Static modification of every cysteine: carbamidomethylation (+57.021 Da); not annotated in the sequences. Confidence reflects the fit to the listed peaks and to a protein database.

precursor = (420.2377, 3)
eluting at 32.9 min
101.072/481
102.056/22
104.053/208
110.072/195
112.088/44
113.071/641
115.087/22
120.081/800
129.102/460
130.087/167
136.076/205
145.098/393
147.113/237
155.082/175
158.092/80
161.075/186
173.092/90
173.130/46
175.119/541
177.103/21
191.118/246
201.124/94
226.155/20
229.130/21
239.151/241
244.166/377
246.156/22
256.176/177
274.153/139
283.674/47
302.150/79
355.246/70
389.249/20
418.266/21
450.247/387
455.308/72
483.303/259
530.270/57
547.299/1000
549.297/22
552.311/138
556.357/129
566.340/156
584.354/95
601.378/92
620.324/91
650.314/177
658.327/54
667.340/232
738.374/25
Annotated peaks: 547.30: y5; 120.08: F immonium; 175.12: y1; 101.07: Q immonium; 450.25: y4; 483.30: b4; 239.15: b2-NH3; 256.18: b2; 155.08: int(PG); 566.34: b5-H2O; 274.15: y5 2+; 556.36: a5; 584.35: b5; 158.09: y1-NH3; 302.15: int(PGF); 455.31: a4; 355.25: b3; 530.27: y5-NH3; 658.33: y6-NH3; 283.67: b5-H2O 2+; 112.09: R-NH3 immonium; 246.16: y2; 229.13: y2-NH3
Sequence: VRVQTQPGFAR
Certainty: 0.99
PTMs: none
Formula: C55H91N19O15
Bond coverage: 8 of 10
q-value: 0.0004
Order not fixed by the main ion series: V1-R2, G8-F9
Likely co-fragmented peptide: TADYLTR, charge 2, m/z 420.22; its peaks: 173.09: b2; 389.25: y3; 552.31: y4; 667.34: y5; 738.37: y6

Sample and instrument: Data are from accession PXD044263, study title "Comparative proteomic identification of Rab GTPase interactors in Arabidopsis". Source organism: Arabidopsis thaliana. Recorded for this sample: strain: Col-0; material: roots; treatment: naphthyl acetic acid; dose: 5 µM; time: 3 days after treatment (17 days growth); medium: 0.3x Murashige and Skoog, 1% sucrose, liquid; extract: anti-GFP co-immunoprecipitation of crosslinked microsomes. Protease for the digest: trypsin. Spectra from Q Exactive.